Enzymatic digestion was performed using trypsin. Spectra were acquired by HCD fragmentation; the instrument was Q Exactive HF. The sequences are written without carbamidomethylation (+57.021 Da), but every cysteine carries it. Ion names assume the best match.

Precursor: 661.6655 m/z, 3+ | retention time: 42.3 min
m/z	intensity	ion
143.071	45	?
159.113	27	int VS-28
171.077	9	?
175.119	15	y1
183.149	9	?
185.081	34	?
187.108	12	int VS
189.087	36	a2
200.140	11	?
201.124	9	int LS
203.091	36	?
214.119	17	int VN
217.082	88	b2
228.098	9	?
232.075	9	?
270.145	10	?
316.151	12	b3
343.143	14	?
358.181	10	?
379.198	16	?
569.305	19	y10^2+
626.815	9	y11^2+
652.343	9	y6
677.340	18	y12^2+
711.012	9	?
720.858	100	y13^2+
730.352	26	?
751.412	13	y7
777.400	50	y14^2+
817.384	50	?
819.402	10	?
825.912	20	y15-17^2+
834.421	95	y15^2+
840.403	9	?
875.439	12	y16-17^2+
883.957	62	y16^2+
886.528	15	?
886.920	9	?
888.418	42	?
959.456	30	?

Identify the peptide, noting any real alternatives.
SEVNLSTDETRVSYGIGR
Assignment confidence: 99%

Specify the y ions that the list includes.
y1, y6, y7, y10, y11, y12, y13, y14, y15 and y16.

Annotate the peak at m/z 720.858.
At m/z 720.858 the ion is y13^2+, which denotes the last 13 residues (STDETRVSYGIGR), charge 2+.

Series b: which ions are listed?
b2 and b3.